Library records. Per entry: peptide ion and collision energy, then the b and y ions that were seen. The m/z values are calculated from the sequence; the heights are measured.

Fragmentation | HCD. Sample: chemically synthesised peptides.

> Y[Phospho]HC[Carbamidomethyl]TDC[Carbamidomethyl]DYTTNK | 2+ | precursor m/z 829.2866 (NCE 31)
147.11	130 y1
261.16	300 y2
362.20	270 y3
381.10	1000 b2
463.25	210 y4
516.63	30 b7^2
541.13	210 b3
598.16	60 b8^2
626.31	190 y5
642.17	50 b4
648.69	50 b9^2
707.77	270 y11^2
741.34	40 y6
757.20	220 b5
901.37	140 y7
917.23	70 b6
1016.40	90 y8
1032.26	470 b7
1117.45	210 y9
1195.32	220 b8
1277.48	460 y10
1296.37	50 b9
1511.46	50 b11

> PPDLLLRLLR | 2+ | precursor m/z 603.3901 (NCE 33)
175.12	490 y1
195.11	50 b2
288.20	40 y2
310.14	130 b3
401.29	70 y3
423.22	40 b4
448.82	1000 y7^2
506.34	400 y8^2
536.31	30 b5
554.86	750 y9^2
649.39	30 b6
670.47	40 y5
783.56	30 y6
805.49	50 b7
896.64	30 y7
918.58	30 b8
1011.67	50 y8
1031.66	180 b9
1108.72	110 y9

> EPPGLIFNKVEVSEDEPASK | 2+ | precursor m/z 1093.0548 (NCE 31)
147.11	50 y1
227.10	110 b2
234.14	250 y2
305.18	40 y3
324.16	10 b3
381.18	20 b4
402.23	1000 y4
494.26	70 b5
531.28	230 y5
607.34	110 b6
646.30	90 y6
754.41	60 b7
775.35	60 y7
789.89	30 y14^2
846.43	40 y15^2
862.38	240 y8
868.46	30 b8
902.97	10 y16^2
931.48	20 y17^2
961.45	120 y9
980.01	150 y18^2
1028.53	370 y19^2
1090.49	190 y10
1095.62	50 b10
1189.56	170 y11
1224.66	30 b11
1317.65	90 y12
1323.73	20 b12
1410.76	10 b13
1431.70	110 y13
1578.76	200 y14
1654.83	40 b15
1691.85	70 y15
1783.87	20 b16
1861.95	30 y17
1959.01	70 y18

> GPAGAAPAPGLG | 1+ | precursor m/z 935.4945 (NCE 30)
155.08	50 b2
189.12	20 y2
226.12	50 b3
246.14	10 y3
283.14	30 b4
343.20	1000 y4
354.18	110 b5
414.23	60 y5
425.21	270 b6
511.29	460 y6
522.27	120 b7
582.32	130 y7
593.30	350 b8
690.36	10 b9
747.38	20 b10
860.46	60 b11